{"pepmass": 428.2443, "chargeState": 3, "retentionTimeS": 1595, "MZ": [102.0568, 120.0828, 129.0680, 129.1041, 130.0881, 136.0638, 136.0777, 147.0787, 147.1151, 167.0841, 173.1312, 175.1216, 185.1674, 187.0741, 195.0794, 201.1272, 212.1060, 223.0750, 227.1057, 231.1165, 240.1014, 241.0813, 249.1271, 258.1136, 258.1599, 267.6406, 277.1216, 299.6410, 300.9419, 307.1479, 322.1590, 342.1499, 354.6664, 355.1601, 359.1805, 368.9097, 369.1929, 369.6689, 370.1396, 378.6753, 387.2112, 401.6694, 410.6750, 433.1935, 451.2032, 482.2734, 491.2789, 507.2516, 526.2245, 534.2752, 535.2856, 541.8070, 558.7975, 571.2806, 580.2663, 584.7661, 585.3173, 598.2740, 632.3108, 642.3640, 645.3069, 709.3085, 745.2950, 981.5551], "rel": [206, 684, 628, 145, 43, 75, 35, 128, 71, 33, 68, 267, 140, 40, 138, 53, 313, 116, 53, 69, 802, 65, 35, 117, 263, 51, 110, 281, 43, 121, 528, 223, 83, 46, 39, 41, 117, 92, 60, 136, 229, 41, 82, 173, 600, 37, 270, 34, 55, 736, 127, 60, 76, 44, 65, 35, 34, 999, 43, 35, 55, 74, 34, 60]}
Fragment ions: Imm-E at 102.0568, y_1-H2O at 129.1041, y_1-NH3 at 130.0881, y_1 at 147.1151, a_2 at 173.1312, b_2 at 201.1272, y_8-H2O++ at 482.2734, y_8++ at 491.2789, y_9++ at 541.8070, y_10++ at 585.3173, y_5 at 642.3640, y_8 at 981.5551
ID: LSTPEIHKTEK (prob. 90%)
Mods: none
Molecular formula: C56H95N15O19
Calculated monoisotopic mass: 1281.6929 Da
Precursor error: +14.2 ppm
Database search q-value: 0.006
From protein: DNA phosphorothioation-dependent restriction protein DptG (dptG, A0A1D2LJZ5)
Protein positions: 55-65
Taxon: Brochothrix thermosphacta
Order not shown by the fragments: P4-I6, H7-E10

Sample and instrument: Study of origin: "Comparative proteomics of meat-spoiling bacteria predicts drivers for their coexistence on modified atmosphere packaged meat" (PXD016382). The peptides result from digestion with trypsin. The instrument was Q Exactive HF-X, and the fragmentation method was HCD.